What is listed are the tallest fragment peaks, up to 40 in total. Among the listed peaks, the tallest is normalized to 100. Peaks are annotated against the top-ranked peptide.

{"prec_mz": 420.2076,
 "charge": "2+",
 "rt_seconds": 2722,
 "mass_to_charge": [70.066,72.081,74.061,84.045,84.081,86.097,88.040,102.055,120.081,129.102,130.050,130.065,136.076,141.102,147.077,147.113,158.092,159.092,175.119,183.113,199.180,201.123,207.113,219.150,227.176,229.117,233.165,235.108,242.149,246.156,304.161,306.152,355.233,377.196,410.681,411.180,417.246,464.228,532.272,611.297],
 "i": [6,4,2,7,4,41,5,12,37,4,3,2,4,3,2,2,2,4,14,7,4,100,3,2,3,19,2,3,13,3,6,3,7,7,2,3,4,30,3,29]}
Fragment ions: 175.119: y(1), 246.156: y(2), 377.196: y(3), 464.228: y(4), 611.297: y(5), 306.152: y(5)²⁺, 229.117: b(2), 158.092: y(1)-NH3, 88.040: a(1), 201.123: a(2), 207.113: int(FS-CO), 235.108: int(FS), 86.097: imm L/I, 120.081: imm F
Candidate: DLFSMAR (firm)
Mods: none
Molecular formula: C36H58N10O11S
Monoisotopic mass: 838.4007 Da
Mass error: -0.1 ppm
Matched intensity: 72%
Backbone bonds with an ion: 5 of 6
Taxon: Psylliodes chrysocephalus
Precursor neutral mass: 838.401 Da

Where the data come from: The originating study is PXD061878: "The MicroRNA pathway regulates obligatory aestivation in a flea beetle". Sample from Psylliodes chrysocephalus. Conditions of this sample: material: whole body, adult females (pool of 4). Digestion of the proteins employed trypsin. These are HCD spectra acquired on Q Exactive.